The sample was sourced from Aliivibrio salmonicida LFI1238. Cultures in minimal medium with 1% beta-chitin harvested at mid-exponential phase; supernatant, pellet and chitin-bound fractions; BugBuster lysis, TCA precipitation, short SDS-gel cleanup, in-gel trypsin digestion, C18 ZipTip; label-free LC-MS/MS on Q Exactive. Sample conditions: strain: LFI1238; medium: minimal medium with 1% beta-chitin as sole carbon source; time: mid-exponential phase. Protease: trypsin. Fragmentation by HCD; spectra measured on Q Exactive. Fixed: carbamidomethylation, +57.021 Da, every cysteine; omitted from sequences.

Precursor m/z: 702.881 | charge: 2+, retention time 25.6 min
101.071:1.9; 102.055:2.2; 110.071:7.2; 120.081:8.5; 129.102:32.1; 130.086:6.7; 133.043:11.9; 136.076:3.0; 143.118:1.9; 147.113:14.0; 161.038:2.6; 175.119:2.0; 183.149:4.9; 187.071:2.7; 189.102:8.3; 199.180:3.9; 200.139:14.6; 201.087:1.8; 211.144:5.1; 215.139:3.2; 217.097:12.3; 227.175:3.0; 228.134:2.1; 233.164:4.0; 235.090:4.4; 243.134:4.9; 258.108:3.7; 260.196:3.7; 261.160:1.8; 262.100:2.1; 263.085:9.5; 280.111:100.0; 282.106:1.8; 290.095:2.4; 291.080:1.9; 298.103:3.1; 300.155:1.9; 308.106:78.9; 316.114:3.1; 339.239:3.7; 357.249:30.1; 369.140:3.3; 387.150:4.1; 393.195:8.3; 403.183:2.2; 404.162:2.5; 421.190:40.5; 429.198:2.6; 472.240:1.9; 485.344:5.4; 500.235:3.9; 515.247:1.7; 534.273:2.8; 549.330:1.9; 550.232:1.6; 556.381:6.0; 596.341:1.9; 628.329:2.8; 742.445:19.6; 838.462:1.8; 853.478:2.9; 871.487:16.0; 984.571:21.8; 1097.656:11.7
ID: CFILEGEAKPLK
How sure: 0.99
PTMs: only the fixed ones
Chemical formula: C64H105N15O18S
Share of listed intensity explained: 86%
Bonds covered: 9 of 11
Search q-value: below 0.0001
Neutral mass: 1403.747 Da
Peak identities: a2 at 280.111; b2 at 308.106; b3 at 421.190; y1-18 at 129.102; y3 at 357.249; y9 at 984.571; y7 at 742.445; y8 at 871.487; internal AK at 200.139; y1 at 147.113; a1 at 133.043; y10 at 1097.656; imm. F at 120.081; a3 at 393.195; y1-17 at 130.086; y5 at 556.381; y4 at 485.344; internal PL at 211.144; internal LE at 243.134; internal PL-28 at 183.149; internal EGEA at 387.150; internal FI-28 at 233.164; internal IL-28 at 199.180; internal GEA at 258.108; y3-18 at 339.239; y2 at 260.196; internal LE-28 at 215.139; internal EGE-18 at 298.103; internal EGE at 316.114; internal IL at 227.175; y8-18 at 853.478; b4 at 534.273; internal EG at 187.071; internal LEGE at 429.198; b2-18 at 290.095; imm. E at 102.055; b3-18 at 403.183; internal LEG at 300.155; y10^2+ at 549.330; internal FI at 261.160; internal EA at 201.087